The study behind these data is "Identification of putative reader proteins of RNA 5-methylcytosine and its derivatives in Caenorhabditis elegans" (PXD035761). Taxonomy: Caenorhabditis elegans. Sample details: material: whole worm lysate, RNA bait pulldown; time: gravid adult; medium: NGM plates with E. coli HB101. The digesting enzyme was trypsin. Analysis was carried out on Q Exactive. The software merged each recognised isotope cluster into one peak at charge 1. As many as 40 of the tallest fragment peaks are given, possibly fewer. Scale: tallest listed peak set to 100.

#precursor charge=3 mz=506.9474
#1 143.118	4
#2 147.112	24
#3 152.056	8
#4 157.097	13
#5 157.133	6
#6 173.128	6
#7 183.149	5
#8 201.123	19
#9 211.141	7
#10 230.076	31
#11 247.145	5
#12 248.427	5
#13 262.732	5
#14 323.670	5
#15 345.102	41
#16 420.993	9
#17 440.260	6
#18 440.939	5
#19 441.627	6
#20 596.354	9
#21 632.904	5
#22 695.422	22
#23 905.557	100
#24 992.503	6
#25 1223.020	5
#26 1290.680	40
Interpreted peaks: 147.112 y1 +K, 440.260 y4 +HGV, 596.354 y6 +GV, 695.422 y7 +V, 905.557 y9 +PL, 157.097 b2 +GV, 230.076 int(ND), 345.102 int(NDD)
Call: GVNDDIPLVGVHGVK
Reliability: high
Close rivals: none
Modified residues: none
Chemical formula: C67H111N19O21
Monoisotopic mass: 1517.8202 Da
Matched intensity: 62%
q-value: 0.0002
Observed mass: 1517.820 Da
Order not fixed by the main ion series: G1-V2, N3-I6, P7-L8, G10-V11, H12-V14